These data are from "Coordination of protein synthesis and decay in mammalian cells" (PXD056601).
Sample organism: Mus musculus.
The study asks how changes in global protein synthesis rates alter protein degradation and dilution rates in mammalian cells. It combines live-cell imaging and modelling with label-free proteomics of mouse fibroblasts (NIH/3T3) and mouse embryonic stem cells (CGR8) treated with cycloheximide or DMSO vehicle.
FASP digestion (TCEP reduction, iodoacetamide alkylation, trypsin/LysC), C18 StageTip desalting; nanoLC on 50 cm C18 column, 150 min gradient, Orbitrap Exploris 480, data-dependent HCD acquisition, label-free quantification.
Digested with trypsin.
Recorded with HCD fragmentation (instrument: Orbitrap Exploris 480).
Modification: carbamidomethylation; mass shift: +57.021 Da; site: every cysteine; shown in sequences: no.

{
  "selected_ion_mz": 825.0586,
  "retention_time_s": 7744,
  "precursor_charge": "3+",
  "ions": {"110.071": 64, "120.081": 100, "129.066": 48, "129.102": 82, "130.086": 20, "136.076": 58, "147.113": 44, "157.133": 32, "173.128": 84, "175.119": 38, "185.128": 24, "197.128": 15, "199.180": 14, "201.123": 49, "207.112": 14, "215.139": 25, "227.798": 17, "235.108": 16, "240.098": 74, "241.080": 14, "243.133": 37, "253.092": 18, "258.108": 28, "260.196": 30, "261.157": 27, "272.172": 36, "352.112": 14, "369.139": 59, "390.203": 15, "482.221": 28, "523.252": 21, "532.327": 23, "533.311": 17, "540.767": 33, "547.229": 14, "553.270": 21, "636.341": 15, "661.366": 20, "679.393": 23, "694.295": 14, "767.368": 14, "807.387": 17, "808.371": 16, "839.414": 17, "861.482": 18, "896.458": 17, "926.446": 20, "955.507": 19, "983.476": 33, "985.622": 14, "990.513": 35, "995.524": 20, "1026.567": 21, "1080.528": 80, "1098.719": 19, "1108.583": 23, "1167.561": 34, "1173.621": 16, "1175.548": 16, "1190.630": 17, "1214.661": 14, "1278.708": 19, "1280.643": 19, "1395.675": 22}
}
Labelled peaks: 110.071 immonium H, 120.081 immonium F, 173.128 internal LS-CO, 175.119 y_1, 201.123 internal LS, 215.139 internal EL-CO, 240.098 b_2-H2O, 241.080 b_2-NH3, 243.133 internal EL, 253.092 internal HD, 258.108 b_2, 261.157 internal LF, 272.172 y_2, 369.139 b_3-H2O, 390.203 internal ELF, 482.221 b_4-H2O, 532.327 y_4, 540.767 y_9++, 547.229 internal FFHD, 679.393 y_5, 839.414 y_6, 926.446 y_7, 983.476 y_8, 1080.528 y_9, 1167.561 y_10, 1280.643 y_11, 1395.675 y_12
Ranked matches:
1. EQELFFFHDLSPGSCFFLPR [0.99]
Modifications: only the fixed ones
Molecular formula: C117H161N27O31S
Intensity explained: 54%
Apparently also in the isolation window: SALSGHLETVILGLLK/2 at m/z 825.99, with 147.113 y_1, 260.196 y_2, 553.270 b_6, 985.622 y_9, 1098.719 y_10, 1278.708 b_13